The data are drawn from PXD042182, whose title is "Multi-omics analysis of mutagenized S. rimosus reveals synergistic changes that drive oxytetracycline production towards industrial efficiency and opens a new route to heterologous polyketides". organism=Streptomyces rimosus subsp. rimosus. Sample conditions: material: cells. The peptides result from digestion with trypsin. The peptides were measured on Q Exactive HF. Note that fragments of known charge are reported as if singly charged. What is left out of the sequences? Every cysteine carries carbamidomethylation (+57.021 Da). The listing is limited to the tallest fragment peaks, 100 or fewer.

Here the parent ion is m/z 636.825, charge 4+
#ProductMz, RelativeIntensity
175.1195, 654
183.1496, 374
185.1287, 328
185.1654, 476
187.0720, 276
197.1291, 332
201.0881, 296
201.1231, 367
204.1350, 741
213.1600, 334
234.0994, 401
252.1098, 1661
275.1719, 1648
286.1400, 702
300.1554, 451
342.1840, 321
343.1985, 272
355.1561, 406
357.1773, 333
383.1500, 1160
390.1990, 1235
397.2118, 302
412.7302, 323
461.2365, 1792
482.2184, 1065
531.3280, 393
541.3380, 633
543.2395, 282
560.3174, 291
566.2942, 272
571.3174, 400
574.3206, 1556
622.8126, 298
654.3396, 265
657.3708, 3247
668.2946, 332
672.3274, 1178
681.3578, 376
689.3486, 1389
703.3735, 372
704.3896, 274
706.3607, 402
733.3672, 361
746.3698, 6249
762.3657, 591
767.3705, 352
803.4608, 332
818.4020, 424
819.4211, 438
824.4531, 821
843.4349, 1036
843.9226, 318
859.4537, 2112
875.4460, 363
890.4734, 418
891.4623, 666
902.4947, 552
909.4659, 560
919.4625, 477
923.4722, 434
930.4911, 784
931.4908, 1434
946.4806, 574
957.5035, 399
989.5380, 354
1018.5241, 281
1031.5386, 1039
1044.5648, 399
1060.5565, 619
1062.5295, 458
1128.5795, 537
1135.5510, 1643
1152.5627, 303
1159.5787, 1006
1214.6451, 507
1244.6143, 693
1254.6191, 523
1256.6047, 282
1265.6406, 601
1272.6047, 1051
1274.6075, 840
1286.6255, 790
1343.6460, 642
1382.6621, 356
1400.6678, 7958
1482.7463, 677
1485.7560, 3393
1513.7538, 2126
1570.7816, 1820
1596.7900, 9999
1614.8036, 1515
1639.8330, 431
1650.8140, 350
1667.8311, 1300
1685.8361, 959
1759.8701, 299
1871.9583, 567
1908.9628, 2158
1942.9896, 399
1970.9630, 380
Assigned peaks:
y2 +GK	204.1350
y3 +A	275.1719
y4 +D	390.1990
y5 +A	461.2365
y6 +L	574.3206
y7 +D	689.3486
y8 +G	746.3698
y9 +L	859.4537
y10 +A	930.4911
y11 +T	1031.5386
b3 +GGH	252.1098
b4 +M	383.1500
b5 +V	482.2184
b6 +W	668.2946
b7 +V	767.3705
b8 +R	923.4722
b10 +PD	1135.5510
b11 +H	1272.6047
b12 +A	1343.6460
b12++	672.3274
b13 +G	1400.6678
b14 +L	1513.7538
b15 +T	1614.8036
b16 +A	1685.8361
b19 +LGD	1970.9630
b3-H2O	234.0994
b13-H2O	1382.6621
b15-H2O	1596.7900
b16-H2O	1667.8311
b18-H2O++	919.4625
a4	355.1561
a11	1244.6143
a14	1485.7560
int(AL)	185.1287
int(AD)	187.0720
int(LGD)	286.1400
int(DLA)	300.1554
int(AGLT)	343.1985
int(ALGD)	357.1773
Possible sequences:
#1 GGHMVWVRPDHAGLTALGDLADAGK (prob. 99%)
Modifications: none | Intensity explained: 63% | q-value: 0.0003 | Neutral mass: 2543.271 Da | Stretches of unproven order: G1-H3, P9-D10, G24-K25